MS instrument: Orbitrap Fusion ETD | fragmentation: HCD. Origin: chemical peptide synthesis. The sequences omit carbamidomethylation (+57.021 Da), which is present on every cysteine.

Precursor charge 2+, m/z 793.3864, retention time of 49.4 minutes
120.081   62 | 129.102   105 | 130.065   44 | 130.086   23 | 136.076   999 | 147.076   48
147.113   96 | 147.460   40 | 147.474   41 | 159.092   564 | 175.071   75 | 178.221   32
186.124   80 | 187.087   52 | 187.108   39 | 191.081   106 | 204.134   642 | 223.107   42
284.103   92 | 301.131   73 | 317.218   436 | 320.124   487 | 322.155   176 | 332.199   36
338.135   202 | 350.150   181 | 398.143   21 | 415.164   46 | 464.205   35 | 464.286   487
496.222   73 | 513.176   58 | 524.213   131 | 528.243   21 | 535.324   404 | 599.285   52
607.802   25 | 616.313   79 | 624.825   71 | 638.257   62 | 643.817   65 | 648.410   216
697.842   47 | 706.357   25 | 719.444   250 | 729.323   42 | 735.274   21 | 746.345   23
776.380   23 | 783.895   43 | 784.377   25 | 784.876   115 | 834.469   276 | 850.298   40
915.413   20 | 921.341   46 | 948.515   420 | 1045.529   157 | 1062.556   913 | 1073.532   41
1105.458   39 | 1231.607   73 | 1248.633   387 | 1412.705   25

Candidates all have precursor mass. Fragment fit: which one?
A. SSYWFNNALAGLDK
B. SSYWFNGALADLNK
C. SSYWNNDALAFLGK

It is C, SSYWNNDALAFLGK.

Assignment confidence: confident, 99%
Assigned peaks:
- 147.113: y1+
- 204.134: y2+
- 317.218: y3+
- 464.286: y4+
- 535.324: y5+
- 648.410: y6+
- 719.444: y7+
- 834.469: y8+
- 948.515: y9+
- 1062.556: y10+
- 1248.633: y11+
- 624.825: y11++
- 706.357: y12++
- 175.071: b2+
- 338.135: b3+
- 524.213: b4+
- 638.257: b5+
- 129.102: y1-H2O+
- 130.086: y1-NH3+
- 186.124: y2-H2O+
- 187.108: y2-NH3+
- 1045.529: y10-NH3+
- 1231.607: y11-NH3+
- 616.313: y11-NH3++
- 697.842: y12-NH3++
- 320.124: b3-H2O+
- 735.274: b6-NH3+
- 850.298: b7-NH3+
- 921.341: b8-NH3+
- 1105.458: b10-NH3+
- 147.076: a2+
- 496.222: a4+
- 784.377: prec-H2O++
- 784.876: prec-NH3++
- 301.131: internal WN
- 322.155: internal YW-CO
- 332.199: internal LAF
- 350.150: internal YW
- 415.164: internal NNDA
- 120.081: immonium F
- 136.076: immonium Y
- 159.092: immonium W